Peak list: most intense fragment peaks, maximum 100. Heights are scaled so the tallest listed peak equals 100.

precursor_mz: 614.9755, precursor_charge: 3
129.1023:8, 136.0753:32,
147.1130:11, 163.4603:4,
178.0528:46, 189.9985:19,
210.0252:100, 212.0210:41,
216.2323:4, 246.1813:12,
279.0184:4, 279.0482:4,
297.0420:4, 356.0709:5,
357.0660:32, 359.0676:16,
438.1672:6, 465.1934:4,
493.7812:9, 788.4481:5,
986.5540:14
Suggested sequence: QYYVSDTPTADIKDVK [90%]
PTMs: none | Formula: C82H127N19O29 | Calculated mass: 1841.9047 Da | Precursor error: -0.0 ppm | Explained intensity: 26% | Cleavages seen: 4 of 15 | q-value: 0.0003 | Protein: Peptidase M1 membrane alanine aminopeptidase domain-containing protein (SAMN05444388_101130, A0A1M5FVS1) | Location: 584-599
Peak annotations:
147.1130	y1
246.1813	y2
788.4481	y7
986.5540	y9
493.7812	y9(2+)
129.1023	y1-H2O
438.1672	b3-NH3
136.0753	Imm-Y

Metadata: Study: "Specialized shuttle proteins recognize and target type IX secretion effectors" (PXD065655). The sample comes from Flavobacterium johnsoniae. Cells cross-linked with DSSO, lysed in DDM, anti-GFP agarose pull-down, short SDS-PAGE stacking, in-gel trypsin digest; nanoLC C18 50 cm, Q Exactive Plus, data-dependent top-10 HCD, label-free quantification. Sample details: strain: CJ1827 (streptomycin-resistant derivative of ATCC 17061); material: cell lysate; medium: Casitone Yeast Extract (CYE); extract: anti-GFP co-immunoprecipitation after DSSO cross-linking. The protease used was trypsin. MS used: Q Exactive Plus. Multiply charged fragments may be listed at their singly charged m/z, since the data were charge-deconvoluted.